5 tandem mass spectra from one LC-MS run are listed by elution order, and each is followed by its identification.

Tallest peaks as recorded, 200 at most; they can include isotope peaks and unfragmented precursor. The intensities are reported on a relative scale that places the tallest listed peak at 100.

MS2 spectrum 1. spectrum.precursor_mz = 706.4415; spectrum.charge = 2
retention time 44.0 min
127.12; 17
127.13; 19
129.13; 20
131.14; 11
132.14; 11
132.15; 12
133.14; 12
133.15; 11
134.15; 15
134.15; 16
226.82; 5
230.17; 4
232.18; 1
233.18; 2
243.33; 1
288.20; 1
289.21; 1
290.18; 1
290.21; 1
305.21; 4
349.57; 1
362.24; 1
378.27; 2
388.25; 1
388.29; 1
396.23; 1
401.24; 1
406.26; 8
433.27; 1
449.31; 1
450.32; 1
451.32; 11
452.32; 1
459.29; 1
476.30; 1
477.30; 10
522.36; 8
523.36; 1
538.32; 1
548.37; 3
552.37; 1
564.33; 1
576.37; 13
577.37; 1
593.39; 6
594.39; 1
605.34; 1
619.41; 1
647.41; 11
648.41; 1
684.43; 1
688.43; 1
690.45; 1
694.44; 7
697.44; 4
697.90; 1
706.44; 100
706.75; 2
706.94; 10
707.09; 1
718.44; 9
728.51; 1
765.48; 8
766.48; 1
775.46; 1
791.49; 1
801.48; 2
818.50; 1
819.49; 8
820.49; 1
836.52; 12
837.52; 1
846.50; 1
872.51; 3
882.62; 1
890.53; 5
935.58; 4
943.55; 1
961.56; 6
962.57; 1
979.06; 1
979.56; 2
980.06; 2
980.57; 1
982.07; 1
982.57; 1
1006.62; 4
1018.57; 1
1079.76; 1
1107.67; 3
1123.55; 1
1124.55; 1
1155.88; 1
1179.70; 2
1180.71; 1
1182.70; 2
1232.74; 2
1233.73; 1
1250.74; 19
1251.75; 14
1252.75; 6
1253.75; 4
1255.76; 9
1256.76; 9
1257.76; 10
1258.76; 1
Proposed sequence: (+304.21)-TAVAATAAK(+304.21) (high, 99%)
Modified residues: a TMTpro tag on the N-terminus and a TMTpro tag on K9; Molecular formula: C50[13C]14H112N12[15N]4O18; Mass error: -0.5 ppm; Neutral mass: 1410.868 Da
Peak labels: 706.44 is precursor++, 129.13 is reporter, 127.13 is reporter, 127.12 is reporter, 134.15 is reporter, 134.15 is reporter, 576.37 is b3+, 132.15 is reporter, 836.52 is y6+, 133.14 is reporter, 647.41 is b4+, 133.15 is reporter, 132.14 is reporter, 451.32 is y1+, 131.14 is reporter, 477.30 is b2+, 706.94 is precursor++ isotope, 718.44 is b5+, 765.48 is y5+, 406.26 is b1+, 819.49 is b6+, 522.36 is y2+, 694.44 is y4+, 593.39 is y3+, 961.56 is b8+, 890.53 is b7+, 1006.62 is y8+, 935.58 is y7+, 697.44 is precursor-H2O++, 305.21 is tag ion, 872.51 is b7-H2O+, 548.37 is a3+, 801.48 is b6-H2O+, 378.27 is a1+, 837.52 is y6+ isotope, 791.49 is a6+, 449.31 is a2+, 459.29 is b2-H2O+, 577.37 is b3+ isotope, 648.41 is b4+ isotope, 962.57 is b8+ isotope, 619.41 is a4+, 766.48 is y5+ isotope, 523.36 is y2+ isotope, 594.39 is y3+ isotope, 943.55 is b8-H2O+, 452.32 is y1+ isotope, 818.50 is y6-H2O+, 820.49 is b6+ isotope, 690.45 is a5+

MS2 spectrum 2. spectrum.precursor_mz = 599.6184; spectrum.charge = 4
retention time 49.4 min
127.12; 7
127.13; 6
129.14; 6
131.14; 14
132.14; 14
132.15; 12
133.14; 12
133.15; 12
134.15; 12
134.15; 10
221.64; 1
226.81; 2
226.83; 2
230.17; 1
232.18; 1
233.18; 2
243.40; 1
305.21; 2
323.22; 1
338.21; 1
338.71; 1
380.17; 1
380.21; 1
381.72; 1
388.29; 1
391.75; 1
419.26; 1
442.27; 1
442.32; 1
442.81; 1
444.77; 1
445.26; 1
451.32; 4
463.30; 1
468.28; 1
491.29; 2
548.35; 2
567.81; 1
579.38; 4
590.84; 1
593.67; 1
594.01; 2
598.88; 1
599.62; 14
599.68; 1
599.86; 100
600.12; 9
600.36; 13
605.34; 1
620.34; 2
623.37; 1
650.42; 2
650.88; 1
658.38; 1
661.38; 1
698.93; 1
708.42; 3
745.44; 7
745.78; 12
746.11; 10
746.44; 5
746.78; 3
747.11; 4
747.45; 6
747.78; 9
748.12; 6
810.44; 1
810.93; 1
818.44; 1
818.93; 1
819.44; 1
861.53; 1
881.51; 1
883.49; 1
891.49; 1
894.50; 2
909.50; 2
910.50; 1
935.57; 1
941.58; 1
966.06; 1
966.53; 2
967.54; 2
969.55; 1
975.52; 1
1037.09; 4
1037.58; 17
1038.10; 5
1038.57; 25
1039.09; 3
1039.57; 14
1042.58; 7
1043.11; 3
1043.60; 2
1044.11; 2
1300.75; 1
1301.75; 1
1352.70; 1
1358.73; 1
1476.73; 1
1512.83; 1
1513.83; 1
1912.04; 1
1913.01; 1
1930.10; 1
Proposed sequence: (+304.21)-VDRPQVTVTPDK(+304.21)K(+304.21) (fairly high, 90%)
Modified residues: a TMTpro tag on the N-terminus, a TMTpro tag on K12 and a TMTpro tag on K13; Molecular formula: C88[13C]21H186N22[15N]6O30; Mass error: +1.2 ppm; Neutral mass: 2394.444 Da
Peak labels: 599.62 is precursor++++, 132.14 is reporter, 131.14 is reporter, 132.15 is reporter, 134.15 is reporter, 133.14 is reporter, 133.15 is reporter, 134.15 is reporter, 127.12 is reporter, 129.14 is reporter, 127.13 is reporter, 451.32 is y1+, 305.21 is tag ion, 491.29 is b6-H2O++, 548.35 is y4++, 442.32 is y2++, 658.38 is b3-NH3+, 338.21 is b3++, 1512.83 is b11+, 698.93 is y7++, 1300.75 is b9+, 650.88 is b9++, 1513.83 is b11+ isotope, 1301.75 is b9+ isotope, 338.71 is b3++ isotope, 883.49 is b5-NH3+, 442.81 is y2++ isotope

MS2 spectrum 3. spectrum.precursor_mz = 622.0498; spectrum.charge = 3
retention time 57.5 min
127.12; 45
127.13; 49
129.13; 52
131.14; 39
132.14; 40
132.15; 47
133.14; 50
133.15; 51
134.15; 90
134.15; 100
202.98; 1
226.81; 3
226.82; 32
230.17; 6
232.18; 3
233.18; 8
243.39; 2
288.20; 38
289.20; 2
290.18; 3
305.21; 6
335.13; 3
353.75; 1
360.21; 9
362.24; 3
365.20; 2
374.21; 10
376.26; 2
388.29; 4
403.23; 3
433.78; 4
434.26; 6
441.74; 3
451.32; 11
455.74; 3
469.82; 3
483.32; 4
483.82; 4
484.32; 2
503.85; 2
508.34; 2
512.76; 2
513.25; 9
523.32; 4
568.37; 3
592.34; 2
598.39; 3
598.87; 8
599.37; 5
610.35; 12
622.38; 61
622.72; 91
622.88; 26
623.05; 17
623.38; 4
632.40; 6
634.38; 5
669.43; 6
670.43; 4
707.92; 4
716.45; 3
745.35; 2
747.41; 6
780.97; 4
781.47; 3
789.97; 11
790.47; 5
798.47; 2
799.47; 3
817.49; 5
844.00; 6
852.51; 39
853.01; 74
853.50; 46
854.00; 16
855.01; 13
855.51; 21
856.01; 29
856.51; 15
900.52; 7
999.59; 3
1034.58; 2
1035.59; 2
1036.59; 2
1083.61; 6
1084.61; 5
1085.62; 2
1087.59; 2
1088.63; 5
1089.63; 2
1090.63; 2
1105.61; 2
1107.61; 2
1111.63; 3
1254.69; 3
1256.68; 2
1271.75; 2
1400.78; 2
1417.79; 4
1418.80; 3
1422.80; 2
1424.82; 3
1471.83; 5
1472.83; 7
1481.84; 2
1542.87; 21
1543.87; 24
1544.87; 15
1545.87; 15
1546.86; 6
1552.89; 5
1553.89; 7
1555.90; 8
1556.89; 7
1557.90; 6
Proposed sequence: (+304.21)-EK(+304.21)VTEAFK(+304.21) (fairly high, 90%)
Modified residues: a TMTpro tag on the N-terminus, a TMTpro tag on K2 and a TMTpro tag on K8; Molecular formula: C67[13C]21H145N13[15N]6O23; Mass error: -0.6 ppm; Neutral mass: 1863.128 Da
Peak labels: 134.15 is reporter, 134.15 is reporter, 129.13 is reporter, 133.15 is reporter, 133.14 is reporter, 127.13 is reporter, 132.15 is reporter, 127.12 is reporter, 132.14 is reporter, 131.14 is reporter, 451.32 is y1+, 669.43 is y3+, 434.26 is b1+, 305.21 is tag ion, 433.78 is b2++, 483.32 is b3++, 483.82 is b3++ isotope, 670.43 is y3+ isotope, 598.39 is y2+, 441.74 is y5-NH3++, 484.32 is b3++ 2nd isotope, 798.47 is y4+

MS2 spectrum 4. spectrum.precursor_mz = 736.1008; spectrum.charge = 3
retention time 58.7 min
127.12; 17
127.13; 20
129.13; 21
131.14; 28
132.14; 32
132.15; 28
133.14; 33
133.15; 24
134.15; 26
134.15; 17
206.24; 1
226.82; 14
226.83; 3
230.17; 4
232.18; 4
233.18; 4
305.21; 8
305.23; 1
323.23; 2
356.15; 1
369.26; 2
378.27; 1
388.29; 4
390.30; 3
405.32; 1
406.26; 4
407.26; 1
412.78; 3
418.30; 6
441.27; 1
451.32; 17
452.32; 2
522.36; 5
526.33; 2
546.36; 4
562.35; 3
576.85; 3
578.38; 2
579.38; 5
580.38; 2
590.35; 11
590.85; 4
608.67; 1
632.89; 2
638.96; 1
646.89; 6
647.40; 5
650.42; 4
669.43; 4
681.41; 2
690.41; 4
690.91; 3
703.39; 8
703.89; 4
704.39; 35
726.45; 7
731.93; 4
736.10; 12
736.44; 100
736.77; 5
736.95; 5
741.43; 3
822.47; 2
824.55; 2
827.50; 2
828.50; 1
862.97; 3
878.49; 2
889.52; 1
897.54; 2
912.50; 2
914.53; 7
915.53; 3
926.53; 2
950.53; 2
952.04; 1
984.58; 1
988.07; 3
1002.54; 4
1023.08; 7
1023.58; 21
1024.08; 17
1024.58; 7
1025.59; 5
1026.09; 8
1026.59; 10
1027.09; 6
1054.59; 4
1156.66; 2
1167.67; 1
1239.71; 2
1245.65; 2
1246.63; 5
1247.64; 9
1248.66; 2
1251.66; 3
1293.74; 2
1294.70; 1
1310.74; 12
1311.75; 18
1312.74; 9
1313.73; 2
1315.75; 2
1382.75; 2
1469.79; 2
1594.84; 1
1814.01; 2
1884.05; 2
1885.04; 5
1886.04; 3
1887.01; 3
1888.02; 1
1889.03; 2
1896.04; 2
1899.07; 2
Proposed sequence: (+304.21)-K(+304.21)SPEELSTFQK(+304.21) (high, 99%)
Modified residues: a TMTpro tag on the N-terminus, a TMTpro tag on K1 and a TMTpro tag on K11; Molecular formula: C81[13C]21H167N17[15N]6O29; Mass error: -1.0 ppm; Neutral mass: 2205.281 Da
Peak labels: 133.14 is reporter, 132.14 is reporter, 131.14 is reporter, 132.15 is reporter, 134.15 is reporter, 133.15 is reporter, 129.13 is reporter, 127.13 is reporter, 127.12 is reporter, 134.15 is reporter, 451.32 is y1+, 736.10 is precursor+++, 590.35 is b5++, 305.21 is tag ion, 914.53 is y5+, 726.45 is y3+, 646.89 is b6++, 579.38 is y2+, 590.85 is b5++ isotope, 731.93 is b8-H2O++, 690.41 is b7++, 690.91 is b7++ isotope, 562.35 is y2-NH3+, 915.53 is y5+ isotope, 412.78 is b2++, 452.32 is y1+ isotope, 369.26 is b1++, 580.38 is y2+ isotope, 1382.75 is y9+, 1469.79 is y10+, 824.55 is b2+, 681.41 is b7-H2O++, 827.50 is y4+, 1156.66 is y7+, 878.49 is b10++, 828.50 is y4+ isotope, 356.15 is internal PEE

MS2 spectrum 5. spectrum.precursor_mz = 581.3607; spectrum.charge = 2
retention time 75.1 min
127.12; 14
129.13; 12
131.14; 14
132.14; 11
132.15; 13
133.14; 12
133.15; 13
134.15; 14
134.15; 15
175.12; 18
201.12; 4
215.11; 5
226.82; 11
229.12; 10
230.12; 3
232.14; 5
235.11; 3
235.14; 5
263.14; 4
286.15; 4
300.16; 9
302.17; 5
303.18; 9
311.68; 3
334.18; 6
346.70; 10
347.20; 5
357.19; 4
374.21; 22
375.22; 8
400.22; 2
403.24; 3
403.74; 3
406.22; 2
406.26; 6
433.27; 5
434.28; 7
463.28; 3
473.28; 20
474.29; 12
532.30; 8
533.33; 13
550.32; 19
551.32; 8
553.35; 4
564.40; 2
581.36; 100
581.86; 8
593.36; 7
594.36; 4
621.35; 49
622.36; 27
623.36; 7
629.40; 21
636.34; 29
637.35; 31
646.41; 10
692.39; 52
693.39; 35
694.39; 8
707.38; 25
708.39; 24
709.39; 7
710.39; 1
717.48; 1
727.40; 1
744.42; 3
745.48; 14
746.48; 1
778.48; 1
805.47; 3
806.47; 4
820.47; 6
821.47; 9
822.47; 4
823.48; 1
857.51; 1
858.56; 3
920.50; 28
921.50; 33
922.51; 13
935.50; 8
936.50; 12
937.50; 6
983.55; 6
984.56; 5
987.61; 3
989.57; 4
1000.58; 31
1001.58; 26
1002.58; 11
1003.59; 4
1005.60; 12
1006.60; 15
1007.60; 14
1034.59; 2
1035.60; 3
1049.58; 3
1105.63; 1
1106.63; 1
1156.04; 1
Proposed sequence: (+304.21)-LDLVLER (fairly high, 90%)
Modified residues: a TMTpro tag on the N-terminus; Molecular formula: C46[13C]7H93N11[15N]2O15; Mass error: -1.8 ppm; Neutral mass: 1160.707 Da
Peak labels: 581.36 is precursor++, 629.40 is y5+, 175.12 is y1+, 134.15 is reporter, 134.15 is reporter, 131.14 is reporter, 745.48 is b4+, 127.12 is reporter, 133.15 is reporter, 132.15 is reporter, 533.33 is b2+, 133.14 is reporter, 129.13 is reporter, 132.14 is reporter, 646.41 is b3+, 581.86 is precursor++ isotope, 286.15 is y2-H2O+, 858.56 is b5+, 744.42 is y6+, 987.61 is b6+, 400.22 is y3-NH3+, 717.48 is a4+, 727.40 is y6-NH3+, 746.48 is b4+ isotope
Probably co-isolated: (+304.21)-TGSAALDLAYVAAGR/3 at m/z 580.66, with 232.14 is y2+, 303.18 is y3+, 374.21 is y4+, 463.28 is b2+, 473.28 is y5+, 550.32 is b3+, 621.35 is b4+, 636.34 is y6+, 692.39 is b5+, 707.38 is y7+, 805.47 is b6+, 820.47 is y8+, 920.50 is b7+, 935.50 is y9+

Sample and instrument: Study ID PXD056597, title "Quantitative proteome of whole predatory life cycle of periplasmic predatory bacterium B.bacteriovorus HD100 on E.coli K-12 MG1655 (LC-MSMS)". Sample: Bdellovibrio bacteriovorus HD100. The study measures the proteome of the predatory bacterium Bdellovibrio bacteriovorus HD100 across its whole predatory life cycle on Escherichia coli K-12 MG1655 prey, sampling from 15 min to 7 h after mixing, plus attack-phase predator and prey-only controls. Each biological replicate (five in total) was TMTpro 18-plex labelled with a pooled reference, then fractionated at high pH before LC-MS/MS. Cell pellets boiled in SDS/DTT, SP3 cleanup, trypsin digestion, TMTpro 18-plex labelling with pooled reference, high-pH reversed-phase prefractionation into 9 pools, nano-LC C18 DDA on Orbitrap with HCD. Conditions of this sample: strain: HD100 and K-12 MG1655; material: cell pellet; genotype: wild type; medium: Ca/HEPES buffer. The protease used was trypsin. Acquired on Orbitrap Fusion Lumos.